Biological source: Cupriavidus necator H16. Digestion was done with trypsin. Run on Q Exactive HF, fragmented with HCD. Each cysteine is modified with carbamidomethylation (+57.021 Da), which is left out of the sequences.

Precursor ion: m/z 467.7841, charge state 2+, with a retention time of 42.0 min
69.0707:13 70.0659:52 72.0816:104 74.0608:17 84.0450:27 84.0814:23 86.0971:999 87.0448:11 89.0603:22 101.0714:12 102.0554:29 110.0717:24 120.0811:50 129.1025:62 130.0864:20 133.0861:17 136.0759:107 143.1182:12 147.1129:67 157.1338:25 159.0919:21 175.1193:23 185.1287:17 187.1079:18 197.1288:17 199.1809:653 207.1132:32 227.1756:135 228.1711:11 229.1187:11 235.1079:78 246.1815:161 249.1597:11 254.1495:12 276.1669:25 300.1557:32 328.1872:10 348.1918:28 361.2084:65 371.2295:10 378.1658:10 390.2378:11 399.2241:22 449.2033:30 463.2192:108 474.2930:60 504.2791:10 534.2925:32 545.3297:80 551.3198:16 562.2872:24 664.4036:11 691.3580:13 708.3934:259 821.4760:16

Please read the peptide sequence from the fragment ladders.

Precursor m/z 467.7841 at 2+ works out to 933.554 Da neutral mass.

y series | from C-terminus | start H2O + H+ (19.018):
y1 147.1129: +128.0951 = K
y2 246.1815: +99.0686 = V
y3 361.2084: +115.0269 = D
y4 474.2930: +113.0846 = L/I
y5 545.3297: +71.0367 = A
y6 708.3934: +163.0637 = Y
y7 821.4760: +113.0826 = L/I
The last y ion falls 113.08 short of MH+, which corresponds to L/I

From a start of one proton (1.007), the b ions read from the N-terminal end:
b2 227.1756: +226.1683 = a mass that would fit L/I + L/I
b3 390.2378: +163.0622 = Y

Peptide: LIYALDVK | calculated mass: 933.554 Da. The masses do not tell L from I, so that choice is not read from the ladders.

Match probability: 99%
Labelled peaks:
ion	m/z
immonium V	72.0816
immonium K-NH3	84.0814
immonium L/I	86.0971
y1-H2O	129.1025
y1-NH3	130.0864
immonium Y	136.0759
y1	147.1129
internal-AL-CO	157.1338
internal-AL	185.1287
a2	199.1809
internal-YA-CO	207.1132
b2	227.1756
y2-H2O	228.1711
internal-LD	229.1187
internal-YA	235.1079
y2	246.1815
internal-ALD	300.1557
internal-LDV	328.1872
internal-IYA	348.1918
y3	361.2084
b3	390.2378
internal-ALDV	399.2241
internal-YALD	463.2192
y4	474.2930
y5	545.3297
y6	708.3934
y7	821.4760